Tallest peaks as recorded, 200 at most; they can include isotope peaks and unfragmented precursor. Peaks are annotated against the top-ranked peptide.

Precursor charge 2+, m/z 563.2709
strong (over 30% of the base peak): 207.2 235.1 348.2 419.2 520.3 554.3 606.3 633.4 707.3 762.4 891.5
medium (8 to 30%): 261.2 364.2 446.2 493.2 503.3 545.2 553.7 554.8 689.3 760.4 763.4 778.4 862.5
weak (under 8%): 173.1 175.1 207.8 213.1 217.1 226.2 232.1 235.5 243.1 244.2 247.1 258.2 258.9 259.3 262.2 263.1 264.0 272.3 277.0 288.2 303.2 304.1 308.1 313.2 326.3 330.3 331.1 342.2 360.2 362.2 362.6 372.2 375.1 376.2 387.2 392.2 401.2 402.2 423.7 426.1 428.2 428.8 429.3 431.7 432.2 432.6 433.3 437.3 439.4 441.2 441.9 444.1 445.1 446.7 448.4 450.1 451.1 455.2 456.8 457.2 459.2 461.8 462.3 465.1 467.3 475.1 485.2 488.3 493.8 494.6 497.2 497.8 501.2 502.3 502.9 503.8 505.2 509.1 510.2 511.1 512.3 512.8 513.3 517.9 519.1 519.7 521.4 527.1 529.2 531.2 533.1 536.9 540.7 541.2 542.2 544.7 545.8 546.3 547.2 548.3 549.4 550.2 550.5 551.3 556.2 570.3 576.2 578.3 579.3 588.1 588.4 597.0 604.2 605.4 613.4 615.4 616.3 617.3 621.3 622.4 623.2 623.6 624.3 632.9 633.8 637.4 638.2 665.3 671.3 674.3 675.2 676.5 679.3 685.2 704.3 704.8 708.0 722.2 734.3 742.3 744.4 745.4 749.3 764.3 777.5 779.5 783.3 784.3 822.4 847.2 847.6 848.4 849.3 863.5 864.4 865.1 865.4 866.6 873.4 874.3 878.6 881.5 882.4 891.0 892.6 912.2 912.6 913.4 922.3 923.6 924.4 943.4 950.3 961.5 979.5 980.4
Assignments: y2 (261.2) | y3 (348.2) | y4 (419.2) | y5 (520.3) | y6 (633.4) | y7 (762.4) | y8 (891.5) | y8++ (446.2) | b2 (235.1) | b3 (364.2) | b4 (493.2) | b5 (606.3) | b6 (707.3) | b7 (778.4) | b8 (865.4) | b9 (979.5) | y4-NH3 (402.2) | y5-H2O (502.3) | y5-NH3 (503.3) | y6-H2O (615.4) | y6-NH3 (616.3) | y7-H2O (744.4) | y8-H2O (873.4) | b4-H2O (475.1) | b6-H2O (689.3) | b7-H2O (760.4) | b9-H2O (961.5) | a2 (207.2) | parent-H2O++ (554.3) | y5 iso1 (521.4) | y6-NH3 iso1 (617.3) | y7-H2O iso1 (745.4) | y7 iso1 (763.4) | b7 iso1 (779.5) | b8 iso1 (866.6) | y8-H2O iso1 (874.3) | y8 iso1 (892.6) | b9 iso1 (980.4)
Possible identities:
1. SFEELTASNK, 0.99
Formula: C48H76N12O19
Theoretical neutral mass: 1124.5350 Da
Precursor mass error: -6.9 ppm
Explained intensity: 67%
Protein: Serine/threonine protein phosphatase 2A regulatory subunit (AB1Y20_015384, A0AB34K0Q9)
Observed mass: 1124.527 Da
Residues whose order the peaks leave open: S1-F2

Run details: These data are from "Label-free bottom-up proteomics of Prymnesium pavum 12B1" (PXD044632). Source species: Prymnesium parvum. Sample conditions: strain: 12B1; material: lyophilized cell pellet; extract: tryptic peptides (urea/SDS lysate). Digest: trypsin. Acquisition: CID on Orbitrap Fusion. Fragment tolerance: 0.5 m/z.